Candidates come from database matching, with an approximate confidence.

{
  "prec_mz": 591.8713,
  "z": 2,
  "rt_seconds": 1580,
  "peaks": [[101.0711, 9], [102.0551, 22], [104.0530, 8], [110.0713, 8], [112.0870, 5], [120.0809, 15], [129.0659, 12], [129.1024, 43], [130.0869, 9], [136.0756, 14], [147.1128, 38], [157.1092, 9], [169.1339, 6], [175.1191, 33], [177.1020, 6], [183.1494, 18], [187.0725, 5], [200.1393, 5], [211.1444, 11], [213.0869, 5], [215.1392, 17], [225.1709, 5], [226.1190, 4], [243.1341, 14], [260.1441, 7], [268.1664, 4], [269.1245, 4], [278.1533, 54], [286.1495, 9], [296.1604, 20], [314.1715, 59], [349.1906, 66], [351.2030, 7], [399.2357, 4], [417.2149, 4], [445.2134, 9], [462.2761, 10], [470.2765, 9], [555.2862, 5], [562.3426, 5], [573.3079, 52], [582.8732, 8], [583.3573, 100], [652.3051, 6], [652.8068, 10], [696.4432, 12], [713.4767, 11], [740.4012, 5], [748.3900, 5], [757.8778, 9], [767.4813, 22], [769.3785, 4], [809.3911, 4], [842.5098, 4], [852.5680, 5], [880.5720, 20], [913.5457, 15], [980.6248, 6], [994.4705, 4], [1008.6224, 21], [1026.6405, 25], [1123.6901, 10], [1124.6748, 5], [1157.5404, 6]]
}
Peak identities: 101.0711: immonium Q, 102.0551: immonium E, 112.0870: immonium R-NH3, 157.1092: y1-H2O, 175.1191: y1, 286.1495: y2-NH3, 296.1604: internal-LAE-H2O, 314.1715: internal-LAE, 399.2357: y3-NH3, 470.2765: b4, 582.8732: p-H2O^2+, 583.3573: b5, 696.4432: b6, 713.4767: y6, 767.4813: b7, 842.5098: y7, 852.5680: a8, 880.5720: b8, 913.5457: y8, 980.6248: a9, 1008.6224: b9, 1026.6405: y9
Leading candidate: RLAEIIALQR
P(correct): 99%
Modified residues: none; Formula: C52H95N17O14; Monoisotopic mass: 1181.7244 Da; Mass error: +3.0 ppm; Intensity explained: 44%; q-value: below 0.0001; From protein: tRNA-2-methylthio-N(6)-dimethylallyladenosine synthase (miaB, F0RCB9); Taxon: Cellulophaga lytica; Residues whose order the peaks leave open: none

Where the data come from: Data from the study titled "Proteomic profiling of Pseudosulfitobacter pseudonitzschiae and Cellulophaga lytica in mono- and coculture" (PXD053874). Species in the dataset: Cellulophaga lytica and Pseudosulfitobacter pseudonitzschiae. Sample conditions: material: cells from agar colonies; medium: RMAR agar (1.2% agar). The protein sample was treated with trypsin for digestion. The instrument in this experiment was Orbitrap Exploris 480; ions were fragmented by HCD.